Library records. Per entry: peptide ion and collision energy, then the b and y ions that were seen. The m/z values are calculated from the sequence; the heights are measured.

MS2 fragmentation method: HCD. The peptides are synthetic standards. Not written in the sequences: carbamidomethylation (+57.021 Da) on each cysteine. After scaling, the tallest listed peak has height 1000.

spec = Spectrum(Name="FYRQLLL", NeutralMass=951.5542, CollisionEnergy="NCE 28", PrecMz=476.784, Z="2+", peak_list={132.102: (330, "y1+"), 245.186: (170, "y2+"), 298.153: (60, "b4++"), 311.139: (20, "b2+"), 354.695: (150, "b5++"), 411.237: (20, "b6++"), 467.240: (50, "b3+"), 595.299: (200, "b4+"), 642.430: (160, "y5+"), 708.383: (1000, "b5+"), 805.493: (90, "y6+"), 821.467: (550, "b6+")})

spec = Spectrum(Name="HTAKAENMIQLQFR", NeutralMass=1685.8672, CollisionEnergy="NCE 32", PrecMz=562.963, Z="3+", peak_list={175.119: (200, "y1+"), 239.114: (100, "b2+"), 310.151: (20, "b3+"), 319.666: (20, "b6++"), 322.187: (110, "y2+"), 442.208: (130, "b8++"), 450.246: (220, "y3+"), 498.750: (80, "b9++"), 563.330: (940, "y4+"), 638.326: (100, "b6+"), 691.389: (1000, "y5+"), 752.369: (30, "b7+"), 775.411: (30, "y13++"), 804.473: (380, "y6+"), 883.409: (100, "b8+"), 935.513: (80, "y7+"), 996.493: (40, "b9+"), 1049.556: (80, "y8+"), 1178.599: (30, "y9+")})

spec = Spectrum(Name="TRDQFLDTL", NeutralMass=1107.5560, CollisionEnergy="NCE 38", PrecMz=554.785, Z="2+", peak_list={132.102: (280, "y1+"), 233.150: (310, "y2+"), 251.124: (10, "b4++"), 258.156: (70, "b2+"), 324.659: (20, "b5++"), 373.183: (240, "b3+"), 501.242: (470, "b4+"), 648.310: (700, "b5+"), 761.394: (260, "b6+"), 876.421: (1000, "b7+"), 977.469: (60, "b8+")})

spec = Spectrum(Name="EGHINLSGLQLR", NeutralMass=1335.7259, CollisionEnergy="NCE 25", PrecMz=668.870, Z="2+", peak_list={175.119: (80, "y1+"), 288.203: (60, "y2+"), 324.130: (770, "b3+"), 416.262: (90, "y3+"), 437.214: (460, "b4+"), 529.346: (30, "y4+"), 551.257: (180, "b5+"), 575.838: (980, "y10++"), 586.367: (250, "y5+"), 604.349: (190, "y11++"), 664.341: (280, "b6+"), 673.399: (720, "y6+"), 751.373: (90, "b7+"), 786.483: (300, "y7+"), 808.395: (20, "b8+"), 900.526: (1000, "y8+"), 921.479: (40, "b9+"), 1013.610: (420, "y9+"), 1049.537: (30, "b10+"), 1162.621: (40, "b11+")})